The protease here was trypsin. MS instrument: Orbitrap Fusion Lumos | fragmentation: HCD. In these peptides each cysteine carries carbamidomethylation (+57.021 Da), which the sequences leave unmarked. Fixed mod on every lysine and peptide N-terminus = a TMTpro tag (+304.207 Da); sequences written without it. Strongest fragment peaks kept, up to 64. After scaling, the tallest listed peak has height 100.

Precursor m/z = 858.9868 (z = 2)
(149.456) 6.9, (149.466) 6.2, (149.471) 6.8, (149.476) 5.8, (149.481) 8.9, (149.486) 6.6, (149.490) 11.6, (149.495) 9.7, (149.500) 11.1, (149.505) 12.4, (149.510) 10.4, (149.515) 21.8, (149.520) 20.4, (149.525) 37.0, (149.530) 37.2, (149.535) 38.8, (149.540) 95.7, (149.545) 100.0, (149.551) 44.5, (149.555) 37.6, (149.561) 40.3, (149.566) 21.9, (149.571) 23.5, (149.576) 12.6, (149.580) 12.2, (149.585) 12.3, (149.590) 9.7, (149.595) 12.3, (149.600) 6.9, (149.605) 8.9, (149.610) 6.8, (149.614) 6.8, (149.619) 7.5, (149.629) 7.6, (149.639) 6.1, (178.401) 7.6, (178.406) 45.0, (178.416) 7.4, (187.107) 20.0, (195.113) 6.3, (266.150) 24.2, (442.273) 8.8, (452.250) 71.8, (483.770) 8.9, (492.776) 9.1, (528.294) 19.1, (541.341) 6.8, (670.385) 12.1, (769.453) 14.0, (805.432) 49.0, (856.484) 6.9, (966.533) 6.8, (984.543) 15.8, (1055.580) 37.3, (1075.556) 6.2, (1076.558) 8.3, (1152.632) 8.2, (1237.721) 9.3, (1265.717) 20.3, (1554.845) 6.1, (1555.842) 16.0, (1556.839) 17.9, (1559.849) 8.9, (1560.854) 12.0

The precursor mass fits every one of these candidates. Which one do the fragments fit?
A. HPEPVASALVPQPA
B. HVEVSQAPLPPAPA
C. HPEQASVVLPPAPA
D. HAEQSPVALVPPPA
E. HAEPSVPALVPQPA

B

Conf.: confident
Peak assignments: 187.107: y2+, 452.250: y5+, 442.273: b1+, 541.341: b2+, 670.385: b3+, 769.453: b4+, 856.484: b5+, 984.543: b6+, 1055.580: b7+, 528.294: b7++, 1152.632: b8+, 1265.717: b9+, 966.533: b6-H2O+, 1237.721: a9+, 266.150: int PPA